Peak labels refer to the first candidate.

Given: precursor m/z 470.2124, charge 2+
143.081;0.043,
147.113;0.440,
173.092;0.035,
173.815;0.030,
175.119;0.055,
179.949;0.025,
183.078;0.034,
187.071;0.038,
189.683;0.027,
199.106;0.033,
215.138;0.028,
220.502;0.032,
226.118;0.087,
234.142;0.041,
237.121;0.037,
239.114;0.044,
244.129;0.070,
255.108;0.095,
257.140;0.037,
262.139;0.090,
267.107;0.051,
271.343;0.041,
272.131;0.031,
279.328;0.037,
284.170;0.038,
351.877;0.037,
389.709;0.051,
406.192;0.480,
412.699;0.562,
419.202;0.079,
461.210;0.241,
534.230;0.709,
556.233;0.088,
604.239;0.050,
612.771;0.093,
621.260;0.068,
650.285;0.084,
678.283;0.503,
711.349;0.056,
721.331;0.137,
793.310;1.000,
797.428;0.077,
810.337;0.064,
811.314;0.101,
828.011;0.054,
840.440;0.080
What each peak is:
147.113,y1 +K
262.139,y2 +D
406.192,y4 +SG
412.699,y7^2 +RFD
419.202,b3 +DRF
534.230,b4 +D
621.260,b5 +S
678.283,b6 +G
793.310,b7 +D
244.129,y2-H2O
255.108,b2-NH3
604.239,b5-NH3
650.285,a6
461.210,precursor-H2O^2
Proposed sequence: DRFDSGDK, very strong
Modifications: none
Formula: C38H58N12O16
Calculated mass: 938.4094 Da
Explained intensity: 73%
Cleavages seen: 6 of 7
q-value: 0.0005
Measured neutral mass: 938.410 Da

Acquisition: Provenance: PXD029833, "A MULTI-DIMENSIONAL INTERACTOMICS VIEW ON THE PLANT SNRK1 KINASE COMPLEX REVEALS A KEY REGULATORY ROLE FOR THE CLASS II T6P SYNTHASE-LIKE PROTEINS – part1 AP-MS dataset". Sample from Arabidopsis thaliana. Protease used: trypsin.